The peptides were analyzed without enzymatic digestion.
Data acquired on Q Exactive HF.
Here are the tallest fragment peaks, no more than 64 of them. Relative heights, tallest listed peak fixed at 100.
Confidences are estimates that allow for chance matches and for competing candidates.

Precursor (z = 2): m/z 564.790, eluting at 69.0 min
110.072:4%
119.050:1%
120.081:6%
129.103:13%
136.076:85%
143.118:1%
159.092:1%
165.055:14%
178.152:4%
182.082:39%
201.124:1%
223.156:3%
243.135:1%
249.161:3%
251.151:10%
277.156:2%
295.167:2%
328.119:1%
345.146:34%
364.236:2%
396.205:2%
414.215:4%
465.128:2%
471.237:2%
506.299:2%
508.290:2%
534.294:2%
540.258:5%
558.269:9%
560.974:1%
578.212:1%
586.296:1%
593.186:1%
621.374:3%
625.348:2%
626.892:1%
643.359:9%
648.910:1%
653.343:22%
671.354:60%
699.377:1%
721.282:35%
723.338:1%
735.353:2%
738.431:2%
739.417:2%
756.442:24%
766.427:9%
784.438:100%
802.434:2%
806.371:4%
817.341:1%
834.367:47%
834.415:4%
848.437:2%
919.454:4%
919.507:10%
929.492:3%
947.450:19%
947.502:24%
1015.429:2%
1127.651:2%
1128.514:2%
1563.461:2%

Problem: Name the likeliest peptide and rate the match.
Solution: HLYGSLLYY
Posterior probability: 99%

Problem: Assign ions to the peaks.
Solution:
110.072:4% [imm H]
119.050:1% [unknown]
120.081:6% [unknown]
129.103:13% [unknown]
136.076:85% [imm Y]
143.118:1% [unknown]
159.092:1% [unknown]
165.055:14% [unknown]
178.152:4% [unknown]
182.082:39% [y1]
201.124:1% [SL internal]
223.156:3% [a2]
243.135:1% [unknown]
249.161:3% [LY-CO internal]
251.151:10% [b2]
277.156:2% [LY internal]
295.167:2% [unknown]
328.119:1% [unknown]
345.146:34% [y2]
364.236:2% [unknown]
396.205:2% [b3-H2O]
414.215:4% [b3]
465.128:2% [unknown]
471.237:2% [b4]
506.299:2% [unknown]
508.290:2% [unknown]
534.294:2% [unknown]
540.258:5% [b5-H2O]
558.269:9% [b5]
560.974:1% [unknown]
578.212:1% [unknown]
586.296:1% [unknown]
593.186:1% [unknown]
621.374:3% [unknown]
625.348:2% [unknown]
626.892:1% [unknown]
643.359:9% [a6]
648.910:1% [unknown]
653.343:22% [b6-H2O]
671.354:60% [b6]
699.377:1% [unknown]
721.282:35% [unknown]
723.338:1% [unknown]
735.353:2% [unknown]
738.431:2% [unknown]
739.417:2% [unknown]
756.442:24% [a7]
766.427:9% [b7-H2O]
784.438:100% [b7]
802.434:2% [unknown]
806.371:4% [unknown]
817.341:1% [unknown]
834.367:47% [unknown]
834.415:4% [unknown]
848.437:2% [unknown]
919.454:4% [unknown]
919.507:10% [a8]
929.492:3% [b8-H2O]
947.450:19% [unknown]
947.502:24% [b8]
1015.429:2% [unknown]
1127.651:2% [unknown]
1128.514:2% [unknown]
1563.461:2% [unknown]